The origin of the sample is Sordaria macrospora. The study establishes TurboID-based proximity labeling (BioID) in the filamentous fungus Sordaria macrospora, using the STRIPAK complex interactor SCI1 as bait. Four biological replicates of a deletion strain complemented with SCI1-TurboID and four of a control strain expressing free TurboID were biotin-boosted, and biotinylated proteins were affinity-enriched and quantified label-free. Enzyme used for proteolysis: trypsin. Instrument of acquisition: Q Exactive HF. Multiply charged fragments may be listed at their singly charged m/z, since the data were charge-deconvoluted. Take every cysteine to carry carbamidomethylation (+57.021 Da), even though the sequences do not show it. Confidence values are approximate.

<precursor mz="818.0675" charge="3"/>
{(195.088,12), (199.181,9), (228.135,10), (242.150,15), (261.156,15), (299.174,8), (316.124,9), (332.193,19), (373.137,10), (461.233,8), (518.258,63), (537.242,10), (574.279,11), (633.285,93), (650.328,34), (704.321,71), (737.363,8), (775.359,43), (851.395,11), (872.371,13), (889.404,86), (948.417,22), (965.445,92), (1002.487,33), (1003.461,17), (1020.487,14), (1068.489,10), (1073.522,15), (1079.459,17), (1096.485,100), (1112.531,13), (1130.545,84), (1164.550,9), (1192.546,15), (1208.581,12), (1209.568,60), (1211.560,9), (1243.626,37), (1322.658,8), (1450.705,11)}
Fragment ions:
ion	m/z
y2 +NK	261.156
y3 +A	332.193
y4 +E	461.233
y5 +G	518.258
y6 +N[+0.9840]	633.285
y7 +A	704.321
y8 +A	775.359
y9 +N	889.404
y10 +I	1002.487
y11 +A	1073.522
y12 +G	1130.545
y13 +I	1243.626
b2 +GH	195.088
b5 +LDN	537.242
b6 +I	650.328
b7 +S	737.363
b8 +N	851.395
b9 +N	965.445
b10 +M	1096.485
b11 +L	1209.568
b12 +I	1322.658
b14 +GA	1450.705
y9-NH3	872.371
y12-H2O	1112.531
b9-NH3	948.417
b10-NH3	1079.459
b11-NH3	1192.546
a10	1068.489
int NI	228.135
int IGA	242.150
int AIN	299.174
int SNN	316.124
int AN[+0.9840]GE	373.137
First choice: GHLDNISNNMLIGAINAAN[+0.9840]GEANK, probability 99%
Mods: deamidation on N19 | Molecular formula: C101H166N32O37S | Calculated mass: 2451.1812 Da | Mass error: -0.2 ppm | Intensity explained: 93% | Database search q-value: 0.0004 | Precursor neutral mass: 2451.181 Da | Stretches of unproven order: G1-H2, L3-N5, N23-K24